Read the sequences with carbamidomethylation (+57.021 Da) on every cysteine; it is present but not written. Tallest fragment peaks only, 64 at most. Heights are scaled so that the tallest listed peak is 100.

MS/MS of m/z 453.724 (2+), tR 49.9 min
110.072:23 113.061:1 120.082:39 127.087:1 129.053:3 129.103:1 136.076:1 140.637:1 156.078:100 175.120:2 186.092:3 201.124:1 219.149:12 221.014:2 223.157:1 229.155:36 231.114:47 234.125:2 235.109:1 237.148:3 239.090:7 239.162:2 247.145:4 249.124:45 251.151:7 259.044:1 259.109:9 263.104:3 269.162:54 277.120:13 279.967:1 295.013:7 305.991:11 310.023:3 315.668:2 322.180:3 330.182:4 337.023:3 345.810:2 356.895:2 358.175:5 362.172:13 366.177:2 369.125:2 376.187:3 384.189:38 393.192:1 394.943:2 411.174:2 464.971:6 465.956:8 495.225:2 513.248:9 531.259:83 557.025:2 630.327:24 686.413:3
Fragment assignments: 156.078 -> y1 +H; 269.162 -> y2 +L; 384.189 -> y3 +D; 531.259 -> y4 +F; 630.327 -> y5 +V; 315.668 -> y5 2+; 277.120 -> b2 +Q(deam)F; 376.187 -> b3 +V; 251.151 -> y2-H2O; 366.177 -> y3-H2O; 513.248 -> y4-H2O; 259.109 -> b2-H2O; 358.175 -> b3-H2O; 249.124 -> a2; 219.149 -> internal FV-CO; 235.109 -> internal FD-CO; 247.145 -> internal FV; 263.104 -> internal FD; 362.172 -> internal VFD; 110.072 -> immonium H; 120.082 -> immonium F
Proposed sequence: Q(deam)FVFDLH [moderate, 80%] / Q(deam)FVFDIH [very weak, 20%]
These differ only by I and L, which have the same mass.
Neutral mass: 905.433 Da

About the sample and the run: Organism of origin: Homo sapiens. Fragmentation type: HCD.